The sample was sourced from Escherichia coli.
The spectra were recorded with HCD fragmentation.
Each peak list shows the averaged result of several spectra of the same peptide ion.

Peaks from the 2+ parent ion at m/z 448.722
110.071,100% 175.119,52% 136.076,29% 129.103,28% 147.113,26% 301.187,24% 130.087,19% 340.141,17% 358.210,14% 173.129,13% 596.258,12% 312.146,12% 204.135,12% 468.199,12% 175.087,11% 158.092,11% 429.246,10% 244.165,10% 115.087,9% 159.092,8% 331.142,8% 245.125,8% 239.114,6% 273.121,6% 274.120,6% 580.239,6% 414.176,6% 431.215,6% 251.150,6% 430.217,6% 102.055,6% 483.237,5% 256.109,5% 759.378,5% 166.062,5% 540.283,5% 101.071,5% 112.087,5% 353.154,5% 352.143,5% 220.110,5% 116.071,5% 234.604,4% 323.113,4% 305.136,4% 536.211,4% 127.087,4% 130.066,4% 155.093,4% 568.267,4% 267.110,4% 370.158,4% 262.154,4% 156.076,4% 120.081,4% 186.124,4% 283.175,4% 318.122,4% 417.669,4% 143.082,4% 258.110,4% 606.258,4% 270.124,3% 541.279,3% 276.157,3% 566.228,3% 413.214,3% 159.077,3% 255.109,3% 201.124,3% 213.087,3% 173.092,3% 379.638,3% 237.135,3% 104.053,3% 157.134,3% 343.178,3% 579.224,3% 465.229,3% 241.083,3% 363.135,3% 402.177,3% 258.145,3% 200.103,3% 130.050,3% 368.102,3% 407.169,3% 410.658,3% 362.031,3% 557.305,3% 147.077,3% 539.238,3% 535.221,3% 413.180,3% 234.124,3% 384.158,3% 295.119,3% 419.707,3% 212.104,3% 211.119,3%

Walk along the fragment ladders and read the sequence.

The precursor appears at m/z 448.722 with charge 2+; its neutral mass is 895.429 Da.

Series: y; read from: C-terminus; start: water plus a proton (19.018):
y1 147.113: +128.095 = K
y2 204.135: +57.022 = G
y3 301.187: +97.052 = P
y4 358.210: +57.023 = G
y5 429.246: +71.036 = A
y6 557.305: +128.059 = Q
y ion 759.378: +202.073 = a gap (could be A + M, or C + V, or D + S, in either order)
From the end of the y ladder to the whole peptide (MH+): 137.06 = H

The b series is read from the N-terminus and starts from a proton (1.007):
b ion 340.141: +339.134 = a stretch that the mass alone does not identify
b ion 468.199: +128.058 = Q
b ion 539.238: +71.039 = A
b ion 596.258: +57.020 = G
Spacing between the final b ion and MH+ minus water: 282.17 = a stretch that the mass alone does not identify

The steps fix H[202.073 Da]QAGPGK, where a mass stands for residues that they leave open.

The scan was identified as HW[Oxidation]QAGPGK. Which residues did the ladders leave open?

202.073: W[Oxidation], 202.074 by calculation
Calculated mass 895.430 Da; observed 895.429 Da.

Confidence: 0.99
Peak identities:
y1	147.11
y2	204.14
y3	301.19
y4	358.21
y5	429.25
y6	557.31
y7	759.38
b2	340.14
b3	468.20
b4	539.24
b4 2+	270.12
b5	596.26
y1-H2O	129.10
y1-NH3	130.09
y2-H2O	186.12
y3-H2O	283.18
y6-NH3	540.28
a2	312.15
a5	568.27
int GPG	212.10
int W[Oxidation]QA	402.18
imm Q	101.07
imm H	110.07
imm W	159.09
y6-NH3 isotope	541.28